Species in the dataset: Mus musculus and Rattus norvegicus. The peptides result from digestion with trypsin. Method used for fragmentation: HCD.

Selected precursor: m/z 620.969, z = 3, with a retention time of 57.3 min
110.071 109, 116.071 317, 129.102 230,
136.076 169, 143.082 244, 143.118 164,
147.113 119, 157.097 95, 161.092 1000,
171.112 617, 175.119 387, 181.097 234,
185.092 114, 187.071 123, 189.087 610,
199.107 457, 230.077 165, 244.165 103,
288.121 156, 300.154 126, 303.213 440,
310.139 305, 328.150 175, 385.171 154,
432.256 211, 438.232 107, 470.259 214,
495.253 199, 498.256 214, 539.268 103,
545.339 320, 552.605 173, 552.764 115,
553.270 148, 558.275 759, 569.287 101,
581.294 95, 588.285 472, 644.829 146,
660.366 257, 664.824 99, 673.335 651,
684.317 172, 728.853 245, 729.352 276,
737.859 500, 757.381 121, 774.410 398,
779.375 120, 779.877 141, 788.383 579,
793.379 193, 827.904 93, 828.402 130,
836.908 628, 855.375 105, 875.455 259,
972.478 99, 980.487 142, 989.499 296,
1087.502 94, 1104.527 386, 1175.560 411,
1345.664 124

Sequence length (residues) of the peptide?
It has 17 residues.

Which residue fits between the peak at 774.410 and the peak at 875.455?
Between the peaks lies a gap of 101.045, matching threonine (T), for which the residue mass is 101.048.

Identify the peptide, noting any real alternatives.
{"TSPTEGLADNTNDLEKR": "99%"}

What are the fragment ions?
y1	175.12
y2	303.21
y3	432.26
y4	545.34
y5	660.37
y6	774.41
y7	875.46
y7²⁺	438.23
y8	989.50
y8²⁺	495.25
y9	1104.53
y9²⁺	552.76
y10	1175.56
y10²⁺	588.29
y11²⁺	644.83
y12	1345.66
y12²⁺	673.34
y13²⁺	737.86
y14²⁺	788.38
y15²⁺	836.91
y15³⁺	558.28
b2	189.09
y8-NH3	972.48
y12-NH3²⁺	664.82
y13-H2O²⁺	728.85
y13-NH3²⁺	729.35
y14-H2O²⁺	779.38
y14-NH3²⁺	779.88
y15-H2O²⁺	827.90
y15-NH3²⁺	828.40
a2	161.09
internal-GL-CO	143.12
internal-SP-CO	157.10
internal-GL	171.11
internal-PT-H2O	181.10
internal-SP	185.09
internal-EG	187.07
internal-PT	199.11
internal-DN	230.08
internal-TEG	288.12
internal-EGL	300.15
internal-PTE-H2O	310.14
internal-PTE	328.15
internal-PTEG	385.17
internal-PTEGL	498.26
internal-PTEGLA	569.29
y9²⁺ M+1	553.27